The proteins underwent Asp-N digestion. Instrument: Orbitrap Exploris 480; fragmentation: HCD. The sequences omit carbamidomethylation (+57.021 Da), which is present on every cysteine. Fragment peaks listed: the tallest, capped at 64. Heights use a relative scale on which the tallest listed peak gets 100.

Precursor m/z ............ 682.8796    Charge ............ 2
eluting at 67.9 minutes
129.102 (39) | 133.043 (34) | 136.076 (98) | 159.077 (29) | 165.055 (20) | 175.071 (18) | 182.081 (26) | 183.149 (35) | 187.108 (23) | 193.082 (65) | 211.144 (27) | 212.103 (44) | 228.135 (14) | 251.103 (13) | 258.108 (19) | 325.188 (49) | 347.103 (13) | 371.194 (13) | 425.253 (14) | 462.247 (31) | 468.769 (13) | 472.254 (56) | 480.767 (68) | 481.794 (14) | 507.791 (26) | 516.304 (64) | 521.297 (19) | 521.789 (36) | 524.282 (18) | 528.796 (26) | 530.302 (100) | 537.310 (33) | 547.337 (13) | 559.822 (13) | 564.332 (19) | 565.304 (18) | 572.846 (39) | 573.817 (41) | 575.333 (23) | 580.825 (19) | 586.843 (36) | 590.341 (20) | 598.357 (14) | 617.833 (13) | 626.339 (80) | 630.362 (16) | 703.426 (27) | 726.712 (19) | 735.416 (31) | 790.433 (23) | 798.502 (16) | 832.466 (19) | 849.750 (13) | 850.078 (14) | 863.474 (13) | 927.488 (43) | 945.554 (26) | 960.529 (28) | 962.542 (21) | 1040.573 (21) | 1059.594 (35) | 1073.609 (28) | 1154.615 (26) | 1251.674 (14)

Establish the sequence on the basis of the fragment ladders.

The precursor appears at m/z 682.8796 with charge 2+; its neutral mass is 1363.745 Da.

The y ladder begins at 19.018 (water plus a proton) and is read from the C-terminus:
y2 193.082: +174.064 = tentatively S + S
y? 790.433: +597.351 = a stretch that the mass alone does not identify
y? 927.488: +137.055 = H
y? 1040.573: +113.085 = L/I
y? 1154.615: +114.042 = N
y? 1251.674: +97.059 = P
From the final y ion to the full peptide (MH+): 113.08 = L/I

b series, read from the N-terminus, starting from a proton (1.007):
b2 211.144: +210.137 = a mass that would fit L/I + P
b3 325.188: +114.044 = N
b5 575.333: +250.145 = a mass that would fit H + L/I
b6 703.426: +128.093 = K
b8 945.554: +242.128 = a mass that would fit E + L/I, or K + N
b9 1073.609: +128.055 = Q
MH+ - H2O - last b ion: 273.13 = a mass that would fit C(+57.02) + L/I

Joining the ladders at b 1073.609 and y 193.082: 99.07 = V

These singly charged ions give only part of the sequence: LPNLHK<242.128>QV<174.064>. Leu and Ile weigh the same, so both are written L.

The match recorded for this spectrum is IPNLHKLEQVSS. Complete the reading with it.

242.128 = LE (calculated 242.127)
174.064 = SS (calculated 174.064)
The whole peptide comes to 1363.746 Da, against 1363.745 measured.

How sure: near certain
Identified fragments:
y2-18: 175.071
a2: 183.149
y2: 193.082
b2: 211.144
b3: 325.188
int. LEQ: 371.194
int. PNLH: 462.247
b9-17^2: 528.796
b9^2: 537.310
a5: 547.337
b5: 575.333
b10^2: 586.843
int. PNLHK: 590.341
y11-17^2: 617.833
y11^2: 626.339
b11^2: 630.362
b6: 703.426
y7: 790.433
b7-18: 798.502
y8: 927.488
b8: 945.554
y9: 1040.573
b9: 1073.609
y10: 1154.615
y11: 1251.674